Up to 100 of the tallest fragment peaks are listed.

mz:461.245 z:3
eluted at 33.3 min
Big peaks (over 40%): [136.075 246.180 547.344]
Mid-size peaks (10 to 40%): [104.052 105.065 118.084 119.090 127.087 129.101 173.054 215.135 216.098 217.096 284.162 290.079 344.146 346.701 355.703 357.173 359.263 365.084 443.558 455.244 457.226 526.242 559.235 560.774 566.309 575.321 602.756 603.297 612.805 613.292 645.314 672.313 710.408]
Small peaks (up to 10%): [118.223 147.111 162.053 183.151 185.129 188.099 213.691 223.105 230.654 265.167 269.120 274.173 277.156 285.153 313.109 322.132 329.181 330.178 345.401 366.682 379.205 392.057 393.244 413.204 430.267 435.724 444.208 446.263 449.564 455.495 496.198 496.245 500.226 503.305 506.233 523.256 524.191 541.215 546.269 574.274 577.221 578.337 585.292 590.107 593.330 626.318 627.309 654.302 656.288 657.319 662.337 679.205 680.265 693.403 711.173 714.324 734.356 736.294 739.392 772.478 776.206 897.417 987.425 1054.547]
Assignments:
- 118.084: y1
- 246.180: y2
- 359.263: y3
- 547.344: y5
- 274.173: y5²⁺
- 710.408: y6
- 355.703: y6²⁺
- 216.098: b2
- 329.181: b3
- 444.208: b4
- 559.235: b5
- 672.313: b6
- 265.167: y5-H2O²⁺
- 346.701: y6-H2O²⁺
- 541.215: b5-H2O
- 654.302: b6-H2O
- 455.244: precursor-H2O³⁺
- 277.156: int(LY)
- 344.146: int(IDD)
- 357.173: int(QID)
- 430.267: int(STIK)
- 457.226: int(IDDL)
- 136.075: imm(Y)
Top candidate: SQIDDLYSTIKV
ID confidence: near certain, 99%
Competing matches: none in contention
Modified residues: none; Share of listed intensity explained: 45%; Cleavages seen: 9 of 11; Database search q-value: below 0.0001; Neutral mass: 1380.713 Da

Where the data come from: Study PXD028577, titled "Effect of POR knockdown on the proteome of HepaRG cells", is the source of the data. The sample is from Homo sapiens. Proteomic effects of CRISPR/Cas9-mediated POR knockdown in the human hepatic cell line HepaRG were studied. Two independent POR knockdown lines were compared with a vector control line using label-free LC-MS/MS, with three biological replicates each. Conditions of this sample: strain: HepaRG; material: differentiated HepaRG cells. Proteins were cut into peptides with trypsin. The mass spectrometer was 6550 iFunnel Q-TOF LC/MS.